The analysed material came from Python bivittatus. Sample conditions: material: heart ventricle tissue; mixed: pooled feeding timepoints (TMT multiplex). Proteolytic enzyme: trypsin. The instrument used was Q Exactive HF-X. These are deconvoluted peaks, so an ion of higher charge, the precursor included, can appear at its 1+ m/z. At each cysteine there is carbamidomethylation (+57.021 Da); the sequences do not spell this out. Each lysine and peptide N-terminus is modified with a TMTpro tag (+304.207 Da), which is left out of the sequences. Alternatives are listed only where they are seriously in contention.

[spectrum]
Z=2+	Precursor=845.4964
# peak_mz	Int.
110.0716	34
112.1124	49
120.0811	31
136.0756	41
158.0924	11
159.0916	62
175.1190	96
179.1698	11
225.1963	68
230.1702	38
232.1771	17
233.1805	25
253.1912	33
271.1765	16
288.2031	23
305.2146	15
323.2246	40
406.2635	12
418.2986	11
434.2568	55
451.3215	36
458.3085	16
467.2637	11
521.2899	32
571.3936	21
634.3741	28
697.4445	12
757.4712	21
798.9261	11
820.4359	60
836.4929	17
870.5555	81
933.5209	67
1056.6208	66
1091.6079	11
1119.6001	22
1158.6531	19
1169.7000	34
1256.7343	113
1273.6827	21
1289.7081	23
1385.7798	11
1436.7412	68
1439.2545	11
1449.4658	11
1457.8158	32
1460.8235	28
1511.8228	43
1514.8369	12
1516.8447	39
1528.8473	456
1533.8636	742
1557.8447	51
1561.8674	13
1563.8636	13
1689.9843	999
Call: ESIGELWLGLLR (0.50) or ESLGELWLGLLR (0.50)
I/L variants: identical fragment masses.
Observed mass: 1688.978 Da
Fragment ions under the best match:
158.0924,y1-NH3
159.0916,W immonium
175.1190,y1
271.1765,y2-NH3
288.2031,y2
305.2146,cleaved tag
406.2635,a1
434.2568,b1
458.3085,y4
521.2899,b2
571.3936,y5
634.3741,b3
757.4712,y6
820.4359,b5
836.4929,parent-H2O(2+)
870.5555,y7
933.5209,b6
1056.6208,y9
1091.6079,a7
1119.6001,b7
1169.7000,y10
1256.7343,y11
1289.7081,b9
1689.9843,parent